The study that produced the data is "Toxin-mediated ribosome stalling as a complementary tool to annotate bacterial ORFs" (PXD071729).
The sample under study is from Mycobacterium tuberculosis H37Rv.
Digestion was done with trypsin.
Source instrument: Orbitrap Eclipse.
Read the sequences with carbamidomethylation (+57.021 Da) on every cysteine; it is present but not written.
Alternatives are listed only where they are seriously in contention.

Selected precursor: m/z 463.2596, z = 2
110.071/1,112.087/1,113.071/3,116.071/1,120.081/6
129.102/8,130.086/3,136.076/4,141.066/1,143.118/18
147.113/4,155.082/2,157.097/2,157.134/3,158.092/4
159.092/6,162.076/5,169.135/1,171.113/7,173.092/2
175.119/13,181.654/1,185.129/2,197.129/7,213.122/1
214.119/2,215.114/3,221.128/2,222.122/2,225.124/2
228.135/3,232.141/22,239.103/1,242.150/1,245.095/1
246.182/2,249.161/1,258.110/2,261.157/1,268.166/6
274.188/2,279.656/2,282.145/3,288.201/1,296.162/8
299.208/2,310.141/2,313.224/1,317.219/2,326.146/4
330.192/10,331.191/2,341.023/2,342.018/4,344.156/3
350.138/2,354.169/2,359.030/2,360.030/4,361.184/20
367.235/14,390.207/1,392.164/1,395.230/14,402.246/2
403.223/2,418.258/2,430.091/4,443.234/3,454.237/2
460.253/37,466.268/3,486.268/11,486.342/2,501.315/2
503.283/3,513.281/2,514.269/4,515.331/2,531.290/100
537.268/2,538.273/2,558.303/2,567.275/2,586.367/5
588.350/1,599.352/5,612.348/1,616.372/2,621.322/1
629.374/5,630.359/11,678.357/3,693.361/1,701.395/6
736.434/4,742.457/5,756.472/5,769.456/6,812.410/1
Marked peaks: 112.09 (imm R-NH3) | 143.12 (int(AV-CO)) | 157.13 (int(LA-CO)) | 158.09 (y1-NH3) | 171.11 (int(AV)) | 175.12 (y1) | 185.13 (int(LA)) | 197.13 (a2) | 215.11 (y2-NH3) | 225.12 (b2) | 232.14 (y2) | 242.15 (int(AVA)) | 268.17 (a3) | 296.16 (b3) | 344.16 (y3-NH3) | 361.18 (y3) | 367.24 (a4) | 395.23 (b4) | 460.25 (y4) | 466.27 (b5) | 513.28 (y5-H2O) | 514.27 (y5-NH3) | 531.29 (y5) | 612.35 (y6-H2O) | 630.36 (y6) | 701.40 (y7)
Sequence: [Gln->pyro-Glu]-QLAVAVEGR [very strong]
Modified residues: cyclisation to pyroglutamate on the N-terminus; Formula: C40H68N12O13; Theoretical neutral mass: 924.5029 Da; Intensity explained: 60%; Bonds covered: 7 of 8; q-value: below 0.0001; Protein: Alanine--tRNA ligase (alaS, P9WFW7); Species: Mycobacterium tuberculosis
Looks chimeric with: GVGLIPVDR/2 at m/z 463.28, with 157.10 (b2) | 214.12 (b3) | 486.27 (y4) | 599.35 (y5) | 769.46 (y7)